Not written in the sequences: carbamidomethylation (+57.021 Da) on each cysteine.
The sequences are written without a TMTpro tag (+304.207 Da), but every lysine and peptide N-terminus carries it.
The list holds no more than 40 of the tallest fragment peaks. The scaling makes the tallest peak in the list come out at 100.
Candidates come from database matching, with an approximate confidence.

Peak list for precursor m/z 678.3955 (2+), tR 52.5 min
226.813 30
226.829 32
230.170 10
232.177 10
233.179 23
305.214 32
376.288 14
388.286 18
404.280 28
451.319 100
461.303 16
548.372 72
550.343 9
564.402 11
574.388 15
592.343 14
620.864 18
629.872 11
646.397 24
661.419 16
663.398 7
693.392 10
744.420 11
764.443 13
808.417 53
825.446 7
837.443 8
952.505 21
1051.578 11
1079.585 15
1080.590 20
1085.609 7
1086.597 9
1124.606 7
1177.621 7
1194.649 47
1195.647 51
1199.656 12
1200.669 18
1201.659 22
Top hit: VGMTDKP (99%)
Chemical formula: C47[13C]14H104N10[15N]4O17S
Precursor error: -0.8 ppm
Share of listed intensity explained: 35%
Species: Bdellovibrio bacteriovorus
Neutral mass: 1354.776 Da
Identified fragments:
- 548.372: y2
- 808.417: b5
- 305.214: tag ion
- 404.280: b1
- 952.505: y6
- 620.864: b6^2
- 461.303: b2
- 376.288: a1
- 592.343: b3
- 764.443: y4
- 693.392: b4
- 663.398: y3

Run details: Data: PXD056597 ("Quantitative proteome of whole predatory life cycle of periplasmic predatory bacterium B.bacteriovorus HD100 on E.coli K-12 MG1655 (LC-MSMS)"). The sample material stems from Bdellovibrio bacteriovorus HD100. Cell pellets boiled in SDS/DTT, SP3 cleanup, trypsin digestion, TMTpro 18-plex labelling with pooled reference, high-pH reversed-phase prefractionation into 9 pools, nano-LC C18 DDA on Orbitrap with HCD. Conditions of this sample: strain: HD100 and K-12 MG1655; material: cell pellet; genotype: wild type; medium: Ca/HEPES buffer. Proteolysis: trypsin. Acquisition was done on Orbitrap Fusion Lumos.